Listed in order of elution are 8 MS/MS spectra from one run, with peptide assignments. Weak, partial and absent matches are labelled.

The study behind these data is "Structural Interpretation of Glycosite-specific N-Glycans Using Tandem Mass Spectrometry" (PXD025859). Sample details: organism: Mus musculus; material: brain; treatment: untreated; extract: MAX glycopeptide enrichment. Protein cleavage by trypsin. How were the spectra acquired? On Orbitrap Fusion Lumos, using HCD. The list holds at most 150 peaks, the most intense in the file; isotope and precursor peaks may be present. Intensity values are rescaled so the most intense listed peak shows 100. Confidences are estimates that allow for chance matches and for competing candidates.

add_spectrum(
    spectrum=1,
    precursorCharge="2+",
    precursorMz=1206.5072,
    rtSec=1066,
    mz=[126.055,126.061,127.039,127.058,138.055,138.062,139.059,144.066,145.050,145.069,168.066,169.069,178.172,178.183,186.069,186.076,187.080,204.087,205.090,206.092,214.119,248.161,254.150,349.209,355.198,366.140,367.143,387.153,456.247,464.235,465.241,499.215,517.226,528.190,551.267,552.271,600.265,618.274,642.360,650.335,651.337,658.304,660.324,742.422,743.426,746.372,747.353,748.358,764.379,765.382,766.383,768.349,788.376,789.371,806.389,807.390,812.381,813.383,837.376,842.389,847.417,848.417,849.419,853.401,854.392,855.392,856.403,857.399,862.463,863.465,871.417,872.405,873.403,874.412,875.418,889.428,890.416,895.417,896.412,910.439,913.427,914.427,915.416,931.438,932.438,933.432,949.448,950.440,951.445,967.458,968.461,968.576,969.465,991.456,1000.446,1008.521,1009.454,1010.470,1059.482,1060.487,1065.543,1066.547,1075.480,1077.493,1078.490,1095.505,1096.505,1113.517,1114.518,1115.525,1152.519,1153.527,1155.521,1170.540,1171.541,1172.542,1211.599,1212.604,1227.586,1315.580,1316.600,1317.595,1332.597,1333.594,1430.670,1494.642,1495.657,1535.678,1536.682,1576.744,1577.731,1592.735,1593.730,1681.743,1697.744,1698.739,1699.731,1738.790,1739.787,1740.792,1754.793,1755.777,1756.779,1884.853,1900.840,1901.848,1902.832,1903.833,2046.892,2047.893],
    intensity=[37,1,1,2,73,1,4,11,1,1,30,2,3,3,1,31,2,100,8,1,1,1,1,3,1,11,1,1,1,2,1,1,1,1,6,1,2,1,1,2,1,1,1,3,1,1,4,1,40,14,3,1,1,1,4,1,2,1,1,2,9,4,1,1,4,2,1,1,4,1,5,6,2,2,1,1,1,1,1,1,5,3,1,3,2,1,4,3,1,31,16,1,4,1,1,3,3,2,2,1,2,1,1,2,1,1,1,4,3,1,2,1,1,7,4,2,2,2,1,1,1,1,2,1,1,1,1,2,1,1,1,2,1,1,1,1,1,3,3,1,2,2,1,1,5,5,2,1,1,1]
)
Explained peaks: ox HexNAc fragment 138.055, ox HexNAc fragment isotope 139.059, ox HexNAc fragment 144.066, ox HexNAc fragment isotope 145.069, ox HexNAc-2H2O 168.066, ox HexNAc-2H2O isotope 169.069, ox HexNAc-H2O 186.076, ox HexNAc-H2O isotope 187.080, ox HexNAc 204.087, ox HexNAc isotope 205.090, ox HexNAc 2nd isotope 206.092, b2 214.119, y2 248.161, y3 349.209, ox HexHexNAc 366.140, ox HexHexNAc isotope 367.143, y4 464.235, y4 isotope 465.241, b5 517.226, y5 551.267, y5 isotope 552.271, b6-18 600.265, b6 618.274, y6 650.335, y6 isotope 651.337, Y0 764.379, Y0 isotope 765.382, Y0 2nd isotope 766.383, Y1 967.458, Y1 isotope 968.461, Y1 2nd isotope 969.465, Y1+Fuc 1113.517, Y1+Fuc isotope 1114.518, Y1+Fuc 2nd isotope 1115.525, Y2 1170.540, Y2 isotope 1171.541, Y2 2nd isotope 1172.542, Y2+Fuc 1316.600, Y2+Fuc isotope 1317.595, Y3 1332.597, Y3 isotope 1333.594
Leading candidate: N[+1647.6132]VSDTTK
Assignment confidence: good
Runners-up: none found
Chemical formula: C94H158N14O58
Taxon: Mus musculus
Precursor neutral mass: 2411.000 Da

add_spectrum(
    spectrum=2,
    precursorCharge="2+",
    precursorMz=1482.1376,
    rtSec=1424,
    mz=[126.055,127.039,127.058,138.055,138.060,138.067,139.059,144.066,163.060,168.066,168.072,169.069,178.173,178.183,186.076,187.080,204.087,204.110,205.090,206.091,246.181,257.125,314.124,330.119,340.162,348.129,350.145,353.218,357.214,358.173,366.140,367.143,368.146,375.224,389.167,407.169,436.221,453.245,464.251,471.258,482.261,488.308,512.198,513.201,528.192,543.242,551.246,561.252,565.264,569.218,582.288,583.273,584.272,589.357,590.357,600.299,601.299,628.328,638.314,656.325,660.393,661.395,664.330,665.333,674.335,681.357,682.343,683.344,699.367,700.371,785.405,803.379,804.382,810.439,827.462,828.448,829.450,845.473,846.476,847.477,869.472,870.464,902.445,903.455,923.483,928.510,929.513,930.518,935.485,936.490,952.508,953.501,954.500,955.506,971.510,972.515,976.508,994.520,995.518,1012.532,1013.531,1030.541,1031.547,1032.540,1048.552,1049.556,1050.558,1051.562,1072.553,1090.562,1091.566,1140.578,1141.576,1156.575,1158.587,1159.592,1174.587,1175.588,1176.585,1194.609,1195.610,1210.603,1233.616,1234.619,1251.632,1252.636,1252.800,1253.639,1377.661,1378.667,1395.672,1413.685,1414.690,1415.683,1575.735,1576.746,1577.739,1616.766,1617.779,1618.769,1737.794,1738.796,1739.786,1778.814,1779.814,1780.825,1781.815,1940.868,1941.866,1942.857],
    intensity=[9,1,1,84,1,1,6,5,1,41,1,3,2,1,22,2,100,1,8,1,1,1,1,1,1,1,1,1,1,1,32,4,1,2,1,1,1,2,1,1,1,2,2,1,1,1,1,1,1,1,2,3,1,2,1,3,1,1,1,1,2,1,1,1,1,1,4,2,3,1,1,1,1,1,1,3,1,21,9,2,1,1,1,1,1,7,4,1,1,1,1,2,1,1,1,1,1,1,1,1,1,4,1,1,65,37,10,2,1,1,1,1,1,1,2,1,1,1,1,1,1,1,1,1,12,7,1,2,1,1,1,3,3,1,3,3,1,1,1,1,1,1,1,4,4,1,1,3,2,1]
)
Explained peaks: ox HexNAc fragment 138.055, ox HexNAc fragment isotope 139.059, ox HexNAc fragment 144.066, ox HexNAc-2H2O 168.066, ox HexNAc-2H2O isotope 169.069, ox HexNAc-H2O 186.076, ox HexNAc-H2O isotope 187.080, ox HexNAc 204.087, ox HexNAc isotope 205.090, ox HexNAc 2nd isotope 206.091, y2 246.181, b4-18 340.162, y3-18 357.214, b4 358.173, ox HexHexNAc 366.140, ox HexHexNAc isotope 367.143, ox HexHexNAc 2nd isotope 368.146, y3 375.224, b5-18 453.245, b5 471.258, y4 488.308, ox HexHexNAcFuc 512.198, ox HexHexNAcFuc isotope 513.201, ox Hex2HexNAc 528.192, b6-18 582.288, b6-17 583.273, b6-17 isotope 584.272, y5 589.357, y5 isotope 590.357, b6 600.299, b6 isotope 601.299, y6 660.393, y6 isotope 661.395, b7-18 681.357, b7-17 682.343, b7-17 isotope 683.344, b7 699.367, b7 isotope 700.371, Y0 845.473, Y0 isotope 846.476, Y0 2nd isotope 847.477, Y1 1048.552, Y1 isotope 1049.556, Y1 2nd isotope 1050.558, Y1 3rd isotope 1051.562, Y2 1251.632, Y2 isotope 1252.636, Y2 2nd isotope 1253.639, Y3 1413.685, Y3 isotope 1414.690, Y3 2nd isotope 1415.683, Y4 1575.735, Y4 isotope 1576.746, Y4 2nd isotope 1577.739, Y5 1737.794, Y5 isotope 1738.796, Y5 2nd isotope 1739.786
Leading candidate: ANATIEVK plus an N-glycan near 2118 Da; its composition is open
Assignment confidence: good
Runners-up: none found
Precursor neutral mass: 2962.261 Da

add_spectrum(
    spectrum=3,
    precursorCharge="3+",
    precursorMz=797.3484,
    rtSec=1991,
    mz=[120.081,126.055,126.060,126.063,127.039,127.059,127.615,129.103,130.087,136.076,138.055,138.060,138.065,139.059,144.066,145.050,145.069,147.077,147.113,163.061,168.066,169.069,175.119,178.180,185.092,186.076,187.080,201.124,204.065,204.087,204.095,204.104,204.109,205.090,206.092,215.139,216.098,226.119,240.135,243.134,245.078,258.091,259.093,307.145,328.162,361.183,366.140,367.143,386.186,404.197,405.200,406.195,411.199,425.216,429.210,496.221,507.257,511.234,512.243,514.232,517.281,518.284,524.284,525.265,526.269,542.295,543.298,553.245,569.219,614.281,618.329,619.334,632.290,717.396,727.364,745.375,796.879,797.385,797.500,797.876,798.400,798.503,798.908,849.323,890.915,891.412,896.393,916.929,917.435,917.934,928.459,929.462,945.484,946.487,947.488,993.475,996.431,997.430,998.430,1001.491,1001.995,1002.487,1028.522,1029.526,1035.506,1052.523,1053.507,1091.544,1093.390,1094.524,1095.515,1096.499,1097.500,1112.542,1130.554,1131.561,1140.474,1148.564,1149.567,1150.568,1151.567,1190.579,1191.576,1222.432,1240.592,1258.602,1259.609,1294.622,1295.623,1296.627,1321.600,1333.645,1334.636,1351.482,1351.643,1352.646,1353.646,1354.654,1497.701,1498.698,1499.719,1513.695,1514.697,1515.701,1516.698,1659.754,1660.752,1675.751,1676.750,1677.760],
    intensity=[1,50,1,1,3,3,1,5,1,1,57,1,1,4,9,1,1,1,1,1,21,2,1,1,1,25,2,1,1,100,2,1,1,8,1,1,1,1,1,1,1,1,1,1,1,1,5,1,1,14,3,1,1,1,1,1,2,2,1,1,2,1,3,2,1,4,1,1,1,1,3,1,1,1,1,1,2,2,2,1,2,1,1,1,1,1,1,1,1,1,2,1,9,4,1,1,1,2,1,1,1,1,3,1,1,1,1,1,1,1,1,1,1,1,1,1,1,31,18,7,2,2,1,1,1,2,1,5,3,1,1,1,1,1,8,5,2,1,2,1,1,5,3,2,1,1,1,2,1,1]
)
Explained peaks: y1-18 129.103, ox HexNAc fragment 138.055, ox HexNAc fragment isotope 139.059, ox HexNAc fragment 144.066, ox HexNAc fragment isotope 145.069, ox HexNAc-2H2O 168.066, ox HexNAc-2H2O isotope 169.069, ox HexNAc-H2O 186.076, ox HexNAc-H2O isotope 187.080, int. VT 201.124, ox HexNAc 204.087, int. TL 215.139, int. PC[+57.0215] 258.091, ox HexHexNAc 366.140, ox HexHexNAc isotope 367.143, y3-18 386.186, y3 404.197, y3 isotope 405.200, y4 517.281, y4 isotope 518.284, b6-18 524.284, b6-17 525.265, b6-17 isotope 526.269, b6 542.295, b6 isotope 543.298, y5 618.329, y5 isotope 619.334, Y0 945.484, Y0 isotope 946.487, Y0 2nd isotope 947.488, Y1 1148.564, Y1 isotope 1149.567, Y1 2nd isotope 1150.568, Y1 3rd isotope 1151.567, Y1+Fuc 1294.622, Y1+Fuc isotope 1295.623, Y1+Fuc 2nd isotope 1296.627, Y2 1351.643, Y2 isotope 1352.646, Y2 2nd isotope 1353.646, Y2 3rd isotope 1354.654, Y2+Fuc 1497.701, Y2+Fuc isotope 1498.698, Y3 1513.695, Y3 isotope 1514.697, Y3 2nd isotope 1515.701, Y3 3rd isotope 1516.698, Y4 1675.751, Y4 isotope 1676.750, Y4 2nd isotope 1677.760
Leading candidate: GGN[+1444.5339]VTLPC[+57.0215]K
Assignment confidence: good
Runners-up: none found
Chemical formula: C95H160N16O52S
Precursor neutral mass: 2389.023 Da

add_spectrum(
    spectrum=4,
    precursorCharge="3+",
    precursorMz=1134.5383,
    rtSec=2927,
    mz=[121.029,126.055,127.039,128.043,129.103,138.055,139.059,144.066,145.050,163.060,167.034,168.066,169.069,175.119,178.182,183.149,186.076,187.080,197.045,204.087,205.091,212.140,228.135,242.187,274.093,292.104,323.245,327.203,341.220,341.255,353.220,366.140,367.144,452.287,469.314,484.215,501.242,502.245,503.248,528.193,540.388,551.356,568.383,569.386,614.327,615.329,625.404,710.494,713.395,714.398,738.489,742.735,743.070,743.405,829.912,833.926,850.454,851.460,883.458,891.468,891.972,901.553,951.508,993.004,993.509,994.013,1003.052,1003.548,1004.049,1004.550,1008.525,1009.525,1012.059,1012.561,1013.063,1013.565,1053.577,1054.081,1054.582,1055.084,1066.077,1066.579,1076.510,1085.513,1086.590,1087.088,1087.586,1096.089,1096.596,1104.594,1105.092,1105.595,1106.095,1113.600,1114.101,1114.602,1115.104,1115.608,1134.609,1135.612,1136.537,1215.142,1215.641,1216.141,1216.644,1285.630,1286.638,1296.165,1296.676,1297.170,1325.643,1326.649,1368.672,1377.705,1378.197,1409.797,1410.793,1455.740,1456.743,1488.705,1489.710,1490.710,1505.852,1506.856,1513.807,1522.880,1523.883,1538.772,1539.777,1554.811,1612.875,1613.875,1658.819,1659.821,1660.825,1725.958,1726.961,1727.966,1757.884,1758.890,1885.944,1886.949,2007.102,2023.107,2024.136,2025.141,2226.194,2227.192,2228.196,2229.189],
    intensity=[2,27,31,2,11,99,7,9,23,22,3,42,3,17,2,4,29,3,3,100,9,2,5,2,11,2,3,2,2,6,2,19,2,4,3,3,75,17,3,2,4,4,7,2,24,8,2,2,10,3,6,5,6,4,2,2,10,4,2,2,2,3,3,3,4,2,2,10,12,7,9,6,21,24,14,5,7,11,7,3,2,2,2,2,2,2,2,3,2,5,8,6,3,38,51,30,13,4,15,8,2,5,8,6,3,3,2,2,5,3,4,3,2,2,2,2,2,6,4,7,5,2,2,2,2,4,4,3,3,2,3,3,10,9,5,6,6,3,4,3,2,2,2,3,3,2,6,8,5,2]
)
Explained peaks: ox HexNAc fragment 138.055, ox HexNAc fragment isotope 139.059, ox HexNAc fragment 144.066, ox HexNAc-2H2O 168.066, ox HexNAc-2H2O isotope 169.069, y1 175.119, ox HexNAc-H2O 186.076, ox HexNAc-H2O isotope 187.080, ox HexNAc 204.087, ox HexNAc isotope 205.091, int. VQ 228.135, b2 242.187, b3-18 323.245, int. VQV 327.203, int. LVQ 341.220, b3 341.255, ox HexHexNAc 366.140, ox HexHexNAc isotope 367.144, b4-17 452.287, b4 469.314, y4-17 484.215, y4 501.242, y4 isotope 502.245, y4 2nd isotope 503.248, ox Hex2HexNAc 528.193, a5 540.388, b5-17 551.356, b5 568.383, b5 isotope 569.386, y5 614.327, y5 isotope 615.329, b6 625.404, a7 710.494, y6 713.395, y6 isotope 714.398, b7 738.489, Y1(3+) 742.735, Y1(3+) isotope 743.070, Y1(3+) 2nd isotope 743.405, y7 850.454, y7 isotope 851.460, y16(2+) 891.468, y16(2+) isotope 891.972, b8 901.553, y8 951.508, y9 1008.525, y9 isotope 1009.525, Y0(2+) 1012.059, Y0(2+) isotope 1012.561, Y0(2+) 2nd isotope 1013.063, Y0(2+) 3rd isotope 1013.565, Y1(2+) 1113.600, Y1(2+) isotope 1114.101, Y1(2+) 2nd isotope 1114.602, Y1(2+) 3rd isotope 1115.104, Y2(2+) 1215.142, Y2(2+) isotope 1215.641, Y2(2+) 2nd isotope 1216.141, Y2(2+) 3rd isotope 1216.644, y11 1285.630, y11 isotope 1286.638, Y3(2+) 1296.165, Y3(2+) isotope 1296.676, Y3(2+) 2nd isotope 1297.170, b13 1409.797, b13 isotope 1410.793, y13 1455.740, y13 isotope 1456.743, b14-17 1505.852, b14-17 isotope 1506.856, b14 1522.880, b14 isotope 1523.883, y14 1554.811, Y0 2023.107, Y1 2226.194, Y1 isotope 2227.192, Y1 2nd isotope 2228.196, Y1 3rd isotope 2229.189
Leading candidate: KLVQVGIYNGTHVIPNDR carrying about 1378 Da of N-glycan of unsettled composition
Assignment confidence: good
Runners-up: none found
Precursor neutral mass: 3400.593 Da

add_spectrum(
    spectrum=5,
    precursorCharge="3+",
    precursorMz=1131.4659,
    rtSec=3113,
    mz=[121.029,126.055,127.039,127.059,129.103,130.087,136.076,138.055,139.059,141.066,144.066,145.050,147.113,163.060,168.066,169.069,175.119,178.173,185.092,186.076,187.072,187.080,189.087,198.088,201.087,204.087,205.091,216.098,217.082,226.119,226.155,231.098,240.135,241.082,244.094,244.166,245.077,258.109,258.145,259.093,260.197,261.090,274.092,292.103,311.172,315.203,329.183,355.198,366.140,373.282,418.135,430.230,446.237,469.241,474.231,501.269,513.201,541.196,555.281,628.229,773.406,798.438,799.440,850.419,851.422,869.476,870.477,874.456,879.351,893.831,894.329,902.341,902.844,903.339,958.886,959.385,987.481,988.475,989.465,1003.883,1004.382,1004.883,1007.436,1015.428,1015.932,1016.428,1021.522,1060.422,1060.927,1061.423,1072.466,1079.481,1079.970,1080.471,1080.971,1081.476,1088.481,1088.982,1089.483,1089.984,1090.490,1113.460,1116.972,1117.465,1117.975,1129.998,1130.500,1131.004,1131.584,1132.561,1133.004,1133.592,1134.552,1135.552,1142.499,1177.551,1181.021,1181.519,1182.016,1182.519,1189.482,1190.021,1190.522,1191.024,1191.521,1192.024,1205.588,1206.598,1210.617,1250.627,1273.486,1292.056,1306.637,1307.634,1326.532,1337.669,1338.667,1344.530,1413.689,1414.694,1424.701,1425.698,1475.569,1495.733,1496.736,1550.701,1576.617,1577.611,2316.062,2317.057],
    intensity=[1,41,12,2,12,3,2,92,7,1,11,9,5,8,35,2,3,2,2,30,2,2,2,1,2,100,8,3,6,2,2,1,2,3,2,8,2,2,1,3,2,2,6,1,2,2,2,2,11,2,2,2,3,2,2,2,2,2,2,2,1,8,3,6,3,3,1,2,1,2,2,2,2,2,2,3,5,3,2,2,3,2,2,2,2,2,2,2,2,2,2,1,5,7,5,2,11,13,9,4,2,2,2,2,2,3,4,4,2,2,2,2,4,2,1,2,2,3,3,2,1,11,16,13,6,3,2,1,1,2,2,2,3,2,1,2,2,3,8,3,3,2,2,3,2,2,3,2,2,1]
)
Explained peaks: y1-18 129.103, y1-17 130.087, ox HexNAc fragment 138.055, ox HexNAc fragment isotope 139.059, ox HexNAc fragment 144.066, y1 147.113, ox HexNAc-2H2O 168.066, ox HexNAc-2H2O isotope 169.069, ox HexNAc-H2O 186.076, ox HexNAc-H2O isotope 187.080, ox HexNAc 204.087, ox HexNAc isotope 205.091, y2 260.197, int. ME 261.090, ox HexHexNAc 366.140, y3 373.282, b9-17(2+) 513.201, b4 541.196, b5 628.229, y7 850.419, y7 isotope 851.422, b15-17(2+) 893.831, b15-17(2+) isotope 894.329, b15(2+) 902.341, b15(2+) isotope 902.844, b15(2+) 2nd isotope 903.339, b16(2+) 958.886, b16(2+) isotope 959.385, y8 987.481, b17(2+) 1015.428, b17(2+) isotope 1015.932, b17(2+) 2nd isotope 1016.428, Y0(2+) 1088.481, Y0(2+) isotope 1088.982, Y0(2+) 2nd isotope 1089.483, Y0(2+) 3rd isotope 1089.984, y9 1134.552, y9 isotope 1135.552, b10 1189.482, Y1(2+) 1190.021, Y1(2+) isotope 1190.522, Y1(2+) 2nd isotope 1191.024, Y1(2+) 3rd isotope 1191.521, y10 1205.588, y10 isotope 1206.598, y11 1306.637, y11 isotope 1307.634, b11 1326.532
Leading candidate: WGC[+57.0215]HSNQTAFHGC[+57.0215]MELLK, glycosylated (about 1216 Da of glycan, composition uncertain)
Assignment confidence: good
Runners-up: none found
Precursor neutral mass: 3391.376 Da

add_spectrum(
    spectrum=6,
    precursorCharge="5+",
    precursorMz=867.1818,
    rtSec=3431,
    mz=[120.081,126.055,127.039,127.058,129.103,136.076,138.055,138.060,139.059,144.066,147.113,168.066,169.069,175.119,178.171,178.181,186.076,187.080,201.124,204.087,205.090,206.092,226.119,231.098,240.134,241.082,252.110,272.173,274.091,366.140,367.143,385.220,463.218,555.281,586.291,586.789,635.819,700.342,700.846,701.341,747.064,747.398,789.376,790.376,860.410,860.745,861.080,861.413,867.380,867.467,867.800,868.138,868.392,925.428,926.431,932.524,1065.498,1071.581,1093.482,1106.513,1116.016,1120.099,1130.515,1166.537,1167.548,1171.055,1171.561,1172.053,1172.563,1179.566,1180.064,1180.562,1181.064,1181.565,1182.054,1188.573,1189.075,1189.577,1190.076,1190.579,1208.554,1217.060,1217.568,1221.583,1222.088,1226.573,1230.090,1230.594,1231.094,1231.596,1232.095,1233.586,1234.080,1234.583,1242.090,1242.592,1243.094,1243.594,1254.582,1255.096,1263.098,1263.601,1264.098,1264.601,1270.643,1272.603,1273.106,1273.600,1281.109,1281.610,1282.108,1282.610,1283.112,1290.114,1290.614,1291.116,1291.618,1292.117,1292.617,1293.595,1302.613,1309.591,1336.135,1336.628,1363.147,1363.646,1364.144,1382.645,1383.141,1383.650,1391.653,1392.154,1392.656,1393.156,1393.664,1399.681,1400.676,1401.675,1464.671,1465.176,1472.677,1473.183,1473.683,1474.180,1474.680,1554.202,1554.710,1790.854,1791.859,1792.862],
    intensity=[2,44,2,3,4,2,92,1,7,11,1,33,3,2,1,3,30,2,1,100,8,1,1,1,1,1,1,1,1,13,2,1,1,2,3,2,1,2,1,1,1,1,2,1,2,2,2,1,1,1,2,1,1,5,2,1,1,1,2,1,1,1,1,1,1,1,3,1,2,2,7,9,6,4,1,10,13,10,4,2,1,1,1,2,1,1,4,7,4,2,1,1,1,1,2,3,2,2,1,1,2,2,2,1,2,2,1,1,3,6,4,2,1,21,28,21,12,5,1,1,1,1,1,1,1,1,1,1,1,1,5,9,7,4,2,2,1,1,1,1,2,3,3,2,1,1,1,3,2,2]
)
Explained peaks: Imm-F 120.081, y1-18 129.103, Imm-Y 136.076, ox HexNAc fragment 138.055, ox HexNAc fragment isotope 139.059, ox HexNAc fragment 144.066, y1 147.113, ox HexNAc-2H2O 168.066, ox HexNAc-2H2O isotope 169.069, ox HexNAc-H2O 186.076, ox HexNAc-H2O isotope 187.080, ox HexNAc 204.087, ox HexNAc isotope 205.090, ox HexNAc 2nd isotope 206.092, int. NH 252.110, ox HexHexNAc 366.140, ox HexHexNAc isotope 367.143, y3 385.220, b8(2+) 463.218, b4 555.281, y5 586.291, b12(2+) 700.342, b12(2+) isotope 700.846, b12(2+) 2nd isotope 701.341, Y1(3+) 860.410, Y1(3+) isotope 860.745, Y1(3+) 2nd isotope 861.080, Y1(3+) 3rd isotope 861.413, b8 925.428, b8 isotope 926.431, b10 1171.561, b10 isotope 1172.563, b11 1270.643, Y1(2+) 1290.114, Y1(2+) isotope 1290.614, Y1(2+) 2nd isotope 1291.116, Y1(2+) 3rd isotope 1291.618, Y1+Fuc(2+) 1363.147, Y1+Fuc(2+) isotope 1363.646, Y1+Fuc(2+) 2nd isotope 1364.144, Y2(2+) 1391.653, Y2(2+) isotope 1392.154, Y2(2+) 2nd isotope 1392.656, Y2(2+) 3rd isotope 1393.156, b12 1399.681, b12 isotope 1400.676, b12 2nd isotope 1401.675, Y3(2+) 1472.677, Y3(2+) isotope 1473.183, Y3(2+) 2nd isotope 1473.683, Y3(2+) 3rd isotope 1474.180, b15 1790.854, b15 isotope 1791.859, b15 2nd isotope 1792.862
Leading candidate: HNFRPGTDFVVEYIDSNHTK, glycosylated (about 1956 Da of glycan, composition uncertain)
Assignment confidence: good
Runners-up: none found
Precursor neutral mass: 4330.873 Da

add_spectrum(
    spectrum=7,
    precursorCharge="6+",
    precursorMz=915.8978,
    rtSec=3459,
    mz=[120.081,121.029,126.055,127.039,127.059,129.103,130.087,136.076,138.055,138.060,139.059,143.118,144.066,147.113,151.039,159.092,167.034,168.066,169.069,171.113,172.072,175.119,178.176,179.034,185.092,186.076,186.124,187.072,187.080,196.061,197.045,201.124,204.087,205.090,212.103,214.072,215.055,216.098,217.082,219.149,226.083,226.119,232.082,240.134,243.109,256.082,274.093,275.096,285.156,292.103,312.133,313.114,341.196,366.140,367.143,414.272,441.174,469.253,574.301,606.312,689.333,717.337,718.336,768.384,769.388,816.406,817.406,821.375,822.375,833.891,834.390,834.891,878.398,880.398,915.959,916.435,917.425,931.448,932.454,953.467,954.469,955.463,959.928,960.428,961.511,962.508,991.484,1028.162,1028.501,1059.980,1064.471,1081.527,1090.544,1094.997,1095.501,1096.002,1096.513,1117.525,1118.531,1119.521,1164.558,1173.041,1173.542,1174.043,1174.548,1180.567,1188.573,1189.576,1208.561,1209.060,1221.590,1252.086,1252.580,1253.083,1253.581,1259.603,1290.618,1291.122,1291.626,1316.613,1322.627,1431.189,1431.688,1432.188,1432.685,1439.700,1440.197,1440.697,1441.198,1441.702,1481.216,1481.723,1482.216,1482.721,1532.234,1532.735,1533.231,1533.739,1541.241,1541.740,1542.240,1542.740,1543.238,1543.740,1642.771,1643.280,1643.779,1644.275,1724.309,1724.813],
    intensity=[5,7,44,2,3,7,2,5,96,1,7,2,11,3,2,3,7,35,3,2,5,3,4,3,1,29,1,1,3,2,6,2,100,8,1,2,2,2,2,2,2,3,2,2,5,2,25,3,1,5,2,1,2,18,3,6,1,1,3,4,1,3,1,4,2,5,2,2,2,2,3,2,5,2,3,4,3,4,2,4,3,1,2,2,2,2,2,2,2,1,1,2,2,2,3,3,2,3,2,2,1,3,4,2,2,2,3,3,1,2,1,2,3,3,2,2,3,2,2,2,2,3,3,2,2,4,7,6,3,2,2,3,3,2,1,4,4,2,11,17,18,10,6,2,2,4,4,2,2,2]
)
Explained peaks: Imm-F 120.081, y1-18 129.103, y1-17 130.087, ox HexNAc fragment 138.055, ox HexNAc fragment isotope 139.059, ox HexNAc fragment 144.066, y1 147.113, ox HexNAc-2H2O 168.066, ox HexNAc-2H2O isotope 169.069, ox HexNAc-H2O 186.076, y2-18 186.124, int. GE 187.072, ox HexNAc-H2O isotope 187.080, ox HexNAc 204.087, ox HexNAc isotope 205.090, a2 219.149, int. NQ 243.109, ox NeuAc-H2O 274.093, ox NeuAc-H2O isotope 275.096, ox NeuAc 292.103, y3 341.196, ox HexHexNAc 366.140, ox HexHexNAc isotope 367.143, y4 469.253, y5 606.312, b6 717.337, b6 isotope 718.336, b7 816.406, b7 isotope 817.406, b8 953.467, b8 isotope 954.469, b10 1081.527, y9 1090.544, b11-18 1164.558, y10 1221.590, y11 1322.627, Y0(2+) 1439.700, Y0(2+) isotope 1440.197, Y0(2+) 2nd isotope 1440.697, Y0(2+) 3rd isotope 1441.198, Y1(2+) 1541.241, Y1(2+) isotope 1541.740, Y1(2+) 2nd isotope 1542.240, Y1(2+) 3rd isotope 1542.740, Y2(2+) 1642.771, Y2(2+) isotope 1643.280, Y2(2+) 2nd isotope 1643.779, Y2(2+) 3rd isotope 1644.275
Leading candidate: VFFGEHVHGATIN[+2610.9312]FTMENQIHQHGK with an M+1 precursor
Assignment confidence: good
Runners-up: none found
Chemical formula: C229H350N46O107S
Taxon: Mus musculus
Precursor neutral mass: 5489.343 Da (M+1 peak)

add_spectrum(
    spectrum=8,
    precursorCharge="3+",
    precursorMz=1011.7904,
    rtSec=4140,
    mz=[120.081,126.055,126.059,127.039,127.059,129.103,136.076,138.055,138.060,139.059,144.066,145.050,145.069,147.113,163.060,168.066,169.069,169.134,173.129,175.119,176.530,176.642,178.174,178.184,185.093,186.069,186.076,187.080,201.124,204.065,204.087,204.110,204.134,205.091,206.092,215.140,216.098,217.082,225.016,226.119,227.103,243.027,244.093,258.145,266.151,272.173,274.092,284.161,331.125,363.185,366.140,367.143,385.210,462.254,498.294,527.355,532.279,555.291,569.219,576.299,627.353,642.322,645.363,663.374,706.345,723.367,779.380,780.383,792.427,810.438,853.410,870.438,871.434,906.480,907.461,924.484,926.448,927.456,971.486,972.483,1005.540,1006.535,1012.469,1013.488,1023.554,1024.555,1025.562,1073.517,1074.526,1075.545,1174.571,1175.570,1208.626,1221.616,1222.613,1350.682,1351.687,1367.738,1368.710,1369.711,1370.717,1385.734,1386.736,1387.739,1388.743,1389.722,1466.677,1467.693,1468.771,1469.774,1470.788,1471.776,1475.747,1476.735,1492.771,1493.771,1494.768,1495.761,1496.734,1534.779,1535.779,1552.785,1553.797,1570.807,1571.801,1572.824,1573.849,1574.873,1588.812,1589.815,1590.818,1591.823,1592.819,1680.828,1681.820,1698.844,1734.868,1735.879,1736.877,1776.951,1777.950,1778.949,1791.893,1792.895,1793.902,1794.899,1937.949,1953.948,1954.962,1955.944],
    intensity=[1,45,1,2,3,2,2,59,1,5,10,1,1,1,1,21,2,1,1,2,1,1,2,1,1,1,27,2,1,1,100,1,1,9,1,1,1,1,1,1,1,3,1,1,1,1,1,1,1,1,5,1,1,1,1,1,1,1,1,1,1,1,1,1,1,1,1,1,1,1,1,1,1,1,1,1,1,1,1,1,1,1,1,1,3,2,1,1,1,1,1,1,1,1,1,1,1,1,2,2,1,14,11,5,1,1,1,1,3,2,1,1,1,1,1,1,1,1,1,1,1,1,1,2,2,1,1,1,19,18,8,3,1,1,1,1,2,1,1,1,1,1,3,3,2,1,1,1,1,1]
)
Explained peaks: no ion series assigned
Leading candidate: no reliable match
Precursor neutral mass: 3032.349 Da